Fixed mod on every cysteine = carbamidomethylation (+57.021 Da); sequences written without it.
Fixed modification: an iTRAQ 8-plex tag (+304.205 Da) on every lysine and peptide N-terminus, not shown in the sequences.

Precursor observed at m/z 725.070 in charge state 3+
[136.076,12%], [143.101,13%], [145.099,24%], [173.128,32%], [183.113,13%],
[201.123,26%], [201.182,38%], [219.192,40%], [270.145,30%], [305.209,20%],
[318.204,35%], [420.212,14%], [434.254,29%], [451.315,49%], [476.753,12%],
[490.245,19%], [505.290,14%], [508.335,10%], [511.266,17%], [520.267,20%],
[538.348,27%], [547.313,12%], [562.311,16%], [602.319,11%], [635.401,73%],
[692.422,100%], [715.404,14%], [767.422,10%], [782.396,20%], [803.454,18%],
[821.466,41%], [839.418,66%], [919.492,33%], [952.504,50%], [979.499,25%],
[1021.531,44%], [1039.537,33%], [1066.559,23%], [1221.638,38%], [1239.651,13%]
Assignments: y1 +K = 451.32; y2 +S = 538.35; y3 +P = 635.40; y3^2 = 318.20; y4 +G = 692.42; y5 +E = 821.47; b1 +E = 434.25; b2 +A = 505.29; b3 +G = 562.31; b5 +YG = 782.40; b6 +G = 839.42; b7 +L = 952.50; b8 +S = 1039.54; b10 +LS = 1239.65; y5-H2O = 803.45; b8-H2O = 1021.53; b10-H2O = 1221.64; int LS-CO = 173.13; int LS-H2O = 183.11; int LS = 201.12; imm(Y) = 136.08; tag ion = 305.21
Hits:
1. EAGYGGLSLSIEGPSK: almost certain
Elemental formula: C82[13C]14H157N23[15N]2O31
Calculated monoisotopic mass: 2172.1888 Da
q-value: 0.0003
Protein: Putative filamin-A isoform X4 (C7M84_021889, A0A3R7Q393)
Species: Penaeus vannamei
Observed mass: 2172.188 Da
Residues the ladder does not order: Y4-G5, L9-S10
Probably co-isolated: NAGPAFGFMPDDGSGK (3+), giving y2 = 508.34; b3 = 547.31; b5 = 715.40; y5 = 767.42; b7 = 919.49; y7 = 979.50; b8 = 1066.56

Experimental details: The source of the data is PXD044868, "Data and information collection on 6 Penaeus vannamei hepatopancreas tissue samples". The biological source of the sample is Penaeus vannamei. enzyme=trypsin. Which instrument? Q Exactive HF.